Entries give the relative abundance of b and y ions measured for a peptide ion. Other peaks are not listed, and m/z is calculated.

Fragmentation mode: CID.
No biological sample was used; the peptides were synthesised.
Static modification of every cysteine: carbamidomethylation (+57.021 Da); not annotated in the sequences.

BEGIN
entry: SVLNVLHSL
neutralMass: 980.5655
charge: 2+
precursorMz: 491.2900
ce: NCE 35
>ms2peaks
187.108   31 (b2); 219.134   8 (y2); 300.192   12 (b3); 356.193   30 (y3); 382.227   2 (b7(2+));
398.240   42 (y7(2+)); 414.235   8 (b4); 425.743   6 (b8(2+)); 447.774   2 (y8(2+)); 469.277   74 (y4);
513.303   25 (b5); 568.345   17 (y5); 626.387   12 (b6); 682.388   40 (y6); 763.446   10 (b7);
795.472   100 (y7); 850.478   2 (b8)
END

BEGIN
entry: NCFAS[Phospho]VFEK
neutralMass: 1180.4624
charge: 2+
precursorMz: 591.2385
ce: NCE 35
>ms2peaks
261.650   5 (y4(2+)); 275.081   59 (b2); 276.155   19 (y2); 345.149   3 (y5(2+)); 422.149   31 (b3);
423.224   50 (y3); 454.202   8 (y7(2+)); 493.186   47 (b4); 522.292   44 (y4); 534.217   62 (y8(2+));
660.185   3 (b5); 689.291   34 (y5); 759.253   8 (b6); 760.328   38 (y6); 906.322   4 (b7);
907.396   100 (y7); 1035.364   8 (b8)
END

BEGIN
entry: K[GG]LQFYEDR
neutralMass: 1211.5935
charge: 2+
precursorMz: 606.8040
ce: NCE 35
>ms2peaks
175.119   3 (y1); 290.146   19 (y2); 291.630   2 (y4(2+)); 356.229   37 (b2); 419.188   21 (y3);
484.288   39 (b3); 485.735   8 (y7(2+)); 582.252   40 (y4); 631.356   17 (b4); 729.320   80 (y5);
794.420   13 (b5); 857.379   100 (y6); 923.462   14 (b6); 970.463   11 (y7); 1038.489   8 (b7)
END

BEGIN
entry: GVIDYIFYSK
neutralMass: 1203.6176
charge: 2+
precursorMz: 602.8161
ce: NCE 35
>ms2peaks
234.145   10 (y2); 270.181   13 (b3); 385.208   11 (b4); 397.208   42 (y3); 524.771   100 (y8(2+));
544.277   63 (y4); 548.271   29 (b5); 574.305   1 (y9(2+)); 657.361   39 (y5); 661.356   38 (b6);
808.424   31 (b7); 820.424   41 (y6); 935.451   77 (y7); 971.487   16 (b8); 1048.535   65 (y8);
1058.519   6 (b9)
END

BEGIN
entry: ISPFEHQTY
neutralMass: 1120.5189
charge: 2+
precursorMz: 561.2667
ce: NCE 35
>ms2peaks
182.081   2 (y1); 201.123   3 (b2); 283.129   1 (y2); 461.209   100 (y7(2+)); 470.730   4 (b8(2+));
504.725   5 (y8(2+)); 548.246   2 (y4); 677.289   1 (y5); 824.357   1 (y6); 921.410   18 (y7);
940.452   3 (b8); 1008.442   1 (y8)
END

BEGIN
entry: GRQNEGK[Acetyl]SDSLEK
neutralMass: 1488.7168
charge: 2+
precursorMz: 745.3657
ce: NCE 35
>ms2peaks
276.155   9 (y2); 342.188   2 (b3); 389.239   4 (y3); 424.722   1 (y7(2+)); 456.231   4 (b4);
476.271   56 (y4); 507.734   2 (b9(2+)); 551.250   2 (b10(2+)); 574.775   4 (y10(2+)); 585.274   29 (b5);
591.298   7 (y5); 607.792   2 (b11(2+)); 642.295   6 (b6); 672.313   5 (b12(2+)); 678.330   21 (y6);
812.401   30 (b7); 848.436   3 (y7); 899.433   8 (b8); 905.457   26 (y8); 1014.460   100 (b9);
1034.500   5 (y9); 1101.492   14 (b10); 1148.543   4 (y10); 1214.576   35 (b11); 1276.602   3 (y11);
1343.619   43 (b12)
END

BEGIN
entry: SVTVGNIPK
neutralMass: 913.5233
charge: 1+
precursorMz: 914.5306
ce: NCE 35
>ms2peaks
357.250   4 (y3); 387.224   2 (b4); 444.245   2 (b5); 471.293   7 (y4); 528.314   23 (y5);
558.288   14 (b6); 627.382   20 (y6); 671.372   100 (b7); 728.430   16 (y7); 768.425   7 (b8)
END

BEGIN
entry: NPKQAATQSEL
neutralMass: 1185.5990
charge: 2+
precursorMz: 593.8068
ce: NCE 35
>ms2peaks
212.103   2 (b2); 261.145   3 (y2); 340.198   3 (b3); 348.177   9 (y3); 420.222   6 (b8(2+));
463.738   11 (b9(2+)); 468.257   6 (b4); 476.235   12 (y4); 488.259   4 (y9(2+)); 528.259   100 (b10(2+));
536.785   24 (y10(2+)); 539.294   20 (b5); 577.283   33 (y5); 610.331   27 (b6); 648.320   10 (y6);
711.378   15 (b7); 719.357   4 (y7); 839.437   27 (b8); 847.416   5 (y8); 926.469   14 (b9);
975.511   2 (y9); 1055.512   3 (b10)
END

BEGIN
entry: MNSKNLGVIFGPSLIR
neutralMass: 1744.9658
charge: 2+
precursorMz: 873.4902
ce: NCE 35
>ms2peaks
333.123   2 (b3); 461.218   5 (b4); 575.261   11 (b5); 581.308   2 (b11(2+)); 585.372   16 (y5);
586.364   7 (y11(2+)); 629.834   2 (b12(2+)); 642.393   61 (y6); 643.385   14 (y12(2+)); 688.345   27 (b6);
707.432   23 (y13(2+)); 729.892   7 (b14(2+)); 745.366   7 (b7); 750.948   36 (y14(2+)); 786.434   2 (b15(2+));
789.462   80 (y7); 807.970   20 (y15(2+)); 844.435   66 (b8); 902.546   82 (y8); 957.519   25 (b9);
1001.614   27 (y9); 1058.636   100 (y10); 1104.587   27 (b10); 1161.609   9 (b11); 1171.720   45 (y11);
1285.763   59 (y12); 1413.858   2 (y13); 1458.777   5 (b14); 1500.890   2 (y14); 1571.861   9 (b15)
END

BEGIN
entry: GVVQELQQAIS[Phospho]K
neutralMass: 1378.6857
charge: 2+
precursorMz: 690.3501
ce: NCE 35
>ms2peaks
256.166   3 (b3); 314.111   7 (y2); 384.224   1 (b4); 427.195   3 (y3); 498.232   10 (y4);
498.742   3 (y8(2+)); 513.267   4 (b5); 562.771   7 (y9(2+)); 612.305   17 (y10(2+)); 626.291   14 (y5);
661.839   100 (y11(2+)); 754.349   8 (y6); 867.434   8 (y7); 882.468   8 (b8); 953.505   6 (b9);
996.476   7 (y8); 1066.589   14 (b10); 1124.535   2 (y9); 1233.588   2 (b11)
END